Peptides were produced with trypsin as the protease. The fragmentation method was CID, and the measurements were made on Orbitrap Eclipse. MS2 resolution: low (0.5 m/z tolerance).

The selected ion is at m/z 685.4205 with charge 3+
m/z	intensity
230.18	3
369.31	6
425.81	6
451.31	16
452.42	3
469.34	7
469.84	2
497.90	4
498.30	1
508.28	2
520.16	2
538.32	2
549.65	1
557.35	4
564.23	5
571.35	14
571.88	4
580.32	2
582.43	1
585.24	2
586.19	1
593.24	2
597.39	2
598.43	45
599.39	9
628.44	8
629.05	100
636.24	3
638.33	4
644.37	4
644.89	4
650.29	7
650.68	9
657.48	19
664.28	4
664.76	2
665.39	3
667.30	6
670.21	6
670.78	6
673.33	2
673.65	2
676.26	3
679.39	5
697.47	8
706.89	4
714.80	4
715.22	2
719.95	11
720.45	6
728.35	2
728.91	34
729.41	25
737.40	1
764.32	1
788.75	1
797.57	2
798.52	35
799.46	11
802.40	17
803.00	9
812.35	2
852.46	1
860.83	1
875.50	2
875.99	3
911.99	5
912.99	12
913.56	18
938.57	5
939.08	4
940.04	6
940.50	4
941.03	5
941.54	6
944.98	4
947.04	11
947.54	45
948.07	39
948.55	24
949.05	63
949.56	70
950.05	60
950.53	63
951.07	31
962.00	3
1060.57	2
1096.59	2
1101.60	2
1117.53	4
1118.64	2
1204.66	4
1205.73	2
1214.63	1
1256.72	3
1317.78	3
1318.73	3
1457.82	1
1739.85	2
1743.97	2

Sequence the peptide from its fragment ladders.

The precursor's neutral mass is 2053.240 Da, given m/z 685.4205 and charge 3+.

Starting from water plus a proton (19.018), the y series reads from the C-terminus:
y1 451.31: +432.29 = K(+304.21)
y2 598.43: +147.12 = F
y3 697.47: +99.04 = V
y4 798.52: +101.05 = T
y5 913.56: +115.04 = D
y6 1060.57: +147.01 = F
y7 1117.53: +56.96 = G
y8 1204.66: +87.13 = S
y9 1317.78: +113.12 = L/I
From: last y ion; to: whole peptide (MH+); difference: 736.47 = K(+304.21) with the terminal +304.21

It matches [TMTpro]-K[TMTpro]LSGFDTVFK[TMTpro], which is 2053.239 Da by calculation. Telling L from I takes more than these masses.

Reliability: almost certain, 99%
Explained peaks:
  451.31 y1
  598.43 y2
  697.47 y3
  798.52 y4
  913.56 y5
  1060.57 y6
  1117.53 y7
  1204.66 y8
  1317.78 y9
  369.31 b1++
  425.81 b2++
  469.34 b3++
  497.90 b4++
  571.35 b5++
  1256.72 b6
  629.05 b6++
  728.91 b8++
  802.40 b9++
  650.68 y9-H2O++
  719.95 b8-H2O++
  452.42 y1 13C
  599.39 y2 13C
  799.46 y4 13C
  1118.64 y7 13C
  1205.73 y8 13C
  1318.73 y9 13C